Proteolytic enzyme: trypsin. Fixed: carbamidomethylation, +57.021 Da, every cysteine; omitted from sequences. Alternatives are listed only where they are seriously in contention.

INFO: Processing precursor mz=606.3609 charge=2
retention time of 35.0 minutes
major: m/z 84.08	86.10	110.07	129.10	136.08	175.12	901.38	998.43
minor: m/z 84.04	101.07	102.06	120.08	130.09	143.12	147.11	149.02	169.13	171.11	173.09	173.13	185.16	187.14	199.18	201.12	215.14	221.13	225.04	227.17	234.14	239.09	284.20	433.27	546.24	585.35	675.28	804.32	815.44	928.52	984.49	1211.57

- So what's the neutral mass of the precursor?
  Using (m/z − 1.00728) × 2, the mass is 1210.707 Da.

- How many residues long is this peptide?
  Peptide length = 11 residues.

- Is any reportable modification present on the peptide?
  No, none.

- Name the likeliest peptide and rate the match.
  GILITEGKPQR [99%]

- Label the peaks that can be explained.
  84.08 immonium K-NH3, 86.10 immonium L/I, 101.07 immonium Q, 102.06 immonium E, 143.12 a2+, 171.11 b2+, 175.12 y1+, 284.20 b3+, 585.35 y5+, 815.44 y7+, 928.52 y8+